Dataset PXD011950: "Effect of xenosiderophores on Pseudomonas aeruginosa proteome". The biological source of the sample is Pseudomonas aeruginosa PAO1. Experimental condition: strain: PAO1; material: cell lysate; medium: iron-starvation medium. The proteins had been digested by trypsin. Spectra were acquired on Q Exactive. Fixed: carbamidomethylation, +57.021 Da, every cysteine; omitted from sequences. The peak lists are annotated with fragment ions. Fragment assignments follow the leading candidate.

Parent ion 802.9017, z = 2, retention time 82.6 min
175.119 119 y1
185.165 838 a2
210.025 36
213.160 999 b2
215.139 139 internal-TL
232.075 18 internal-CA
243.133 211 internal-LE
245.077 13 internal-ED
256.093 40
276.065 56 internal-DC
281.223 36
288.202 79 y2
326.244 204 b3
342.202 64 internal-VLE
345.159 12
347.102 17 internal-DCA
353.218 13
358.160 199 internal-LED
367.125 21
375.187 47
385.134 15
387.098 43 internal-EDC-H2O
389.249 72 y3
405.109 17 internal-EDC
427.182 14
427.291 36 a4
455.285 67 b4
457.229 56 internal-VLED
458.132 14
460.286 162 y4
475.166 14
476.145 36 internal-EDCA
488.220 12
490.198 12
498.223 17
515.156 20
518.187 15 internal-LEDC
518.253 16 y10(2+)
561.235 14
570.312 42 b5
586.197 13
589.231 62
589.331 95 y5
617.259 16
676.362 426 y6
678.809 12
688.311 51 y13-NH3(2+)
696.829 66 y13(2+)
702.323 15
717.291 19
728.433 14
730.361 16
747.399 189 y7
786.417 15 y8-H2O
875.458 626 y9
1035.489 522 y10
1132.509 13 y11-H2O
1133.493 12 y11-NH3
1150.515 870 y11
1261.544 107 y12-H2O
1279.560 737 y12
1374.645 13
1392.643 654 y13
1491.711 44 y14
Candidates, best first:
1. IVLEDCAGASEATLR [0.99]
Elemental formula: C66H113N19O25S
Calculated mass: 1603.7876 Da
Precursor error: +0.8 ppm
Bonds covered: 13 of 14
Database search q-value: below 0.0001
From protein: Probable non-ribosomal peptide synthetase (PA2402, Q9I179)
Species: Pseudomonas aeruginosa
Order not fixed by the main ion series: A7-G8